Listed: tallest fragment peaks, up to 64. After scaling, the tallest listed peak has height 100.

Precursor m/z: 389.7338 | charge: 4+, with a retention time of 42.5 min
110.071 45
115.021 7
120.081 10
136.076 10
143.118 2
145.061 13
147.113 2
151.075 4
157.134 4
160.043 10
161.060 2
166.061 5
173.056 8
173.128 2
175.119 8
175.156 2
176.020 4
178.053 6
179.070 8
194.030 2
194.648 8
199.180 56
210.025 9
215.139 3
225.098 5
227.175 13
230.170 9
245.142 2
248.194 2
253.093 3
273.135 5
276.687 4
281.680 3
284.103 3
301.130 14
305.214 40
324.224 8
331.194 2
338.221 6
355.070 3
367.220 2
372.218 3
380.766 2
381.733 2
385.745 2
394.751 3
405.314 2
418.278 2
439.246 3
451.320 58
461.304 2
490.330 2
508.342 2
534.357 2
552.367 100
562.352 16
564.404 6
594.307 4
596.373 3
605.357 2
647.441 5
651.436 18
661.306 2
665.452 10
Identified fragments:
110.071	immonium H
136.076	immonium Y
145.061	a2
173.056	b2
305.214	tag ion
385.745	y4-H2O(2+)
394.751	y4(2+)
451.320	y1
564.404	y2
605.357	b3
651.436	y3
Sequence: DGK[TMTpro]YHSIK[TMTpro]
Confidence: very strong
Modified residues: a TMTpro tag on K3 and a TMTpro tag on K8
Bonds covered: 6 of 7
Taxon: Mus musculus
Observed mass: 1554.906 Da

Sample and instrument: Species listed for the study: Acyrthosiphon pisum and Mus musculus. Sample conditions: material: tissue membrane protein fraction (pooled TMT mix of six tissues); tmt channels: kidney, heart, brain, liver, brown adipose tissue, white adipose tissue (2 replicates each), tissue mixture; extract: SDC-ACE enriched de-palmitoylated peptides; method: TMTpro labelling, high pH RP fractionation, Orbitrap Exploris 480, HCD; fraction: high pH fraction 04. Proteins were subjected to digestion with trypsin. Fragmentation = HCD.